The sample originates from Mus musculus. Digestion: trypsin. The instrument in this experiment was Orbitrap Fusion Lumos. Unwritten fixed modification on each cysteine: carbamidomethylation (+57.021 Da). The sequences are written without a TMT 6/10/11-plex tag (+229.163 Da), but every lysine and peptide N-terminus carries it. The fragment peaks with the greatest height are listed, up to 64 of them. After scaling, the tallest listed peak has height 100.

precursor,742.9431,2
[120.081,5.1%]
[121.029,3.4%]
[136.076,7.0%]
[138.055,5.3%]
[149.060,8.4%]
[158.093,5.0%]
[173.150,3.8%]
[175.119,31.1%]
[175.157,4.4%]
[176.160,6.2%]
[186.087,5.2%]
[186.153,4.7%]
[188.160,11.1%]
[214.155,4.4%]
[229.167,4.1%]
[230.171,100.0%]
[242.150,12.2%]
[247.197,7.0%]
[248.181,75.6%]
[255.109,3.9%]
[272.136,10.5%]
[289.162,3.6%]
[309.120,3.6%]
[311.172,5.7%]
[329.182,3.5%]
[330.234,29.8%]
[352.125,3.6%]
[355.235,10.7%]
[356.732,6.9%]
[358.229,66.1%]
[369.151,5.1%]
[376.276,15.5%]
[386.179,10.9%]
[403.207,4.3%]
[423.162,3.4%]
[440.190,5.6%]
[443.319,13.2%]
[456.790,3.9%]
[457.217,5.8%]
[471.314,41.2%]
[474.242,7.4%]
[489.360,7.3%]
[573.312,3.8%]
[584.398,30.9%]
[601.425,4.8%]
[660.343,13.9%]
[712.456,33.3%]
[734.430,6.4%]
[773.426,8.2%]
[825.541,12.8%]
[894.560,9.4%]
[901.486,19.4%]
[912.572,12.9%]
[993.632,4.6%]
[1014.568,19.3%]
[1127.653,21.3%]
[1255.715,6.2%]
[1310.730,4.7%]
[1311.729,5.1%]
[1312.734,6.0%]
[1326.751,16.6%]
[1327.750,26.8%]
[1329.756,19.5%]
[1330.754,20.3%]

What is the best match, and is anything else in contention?
QLIQLSVANNR 99%

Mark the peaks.
y1-17 158.093, y1 175.119, internal-AN 186.087, internal-IQ-28 214.155, intact tag 230.171, internal-IQ 242.150, y2-17 272.136, y2 289.162, internal-QLS-18 311.172, internal-QLS 329.182, a1 330.234, internal-LIQ 355.235, b1 358.229, y3-17 386.179, y3 403.207, a2 443.319, y4-17 457.217, b2 471.314, y4 474.242, y5 573.312, b3 584.398, y6 660.343, b4 712.456, precursor-17(2+) 734.430, y7 773.426, b5 825.541, b6-18 894.560, y8 901.486, b6 912.572, b7-18 993.632, y9 1014.568, y10 1127.653

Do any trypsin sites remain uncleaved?
There are none.

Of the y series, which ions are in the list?
y1, y2, y3, y4, y5, y6, y7, y8, y9 and y10.

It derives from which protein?
Centrosomal protein of 97 kDa (Cep97, Q9CZ62), residues 59 to 69.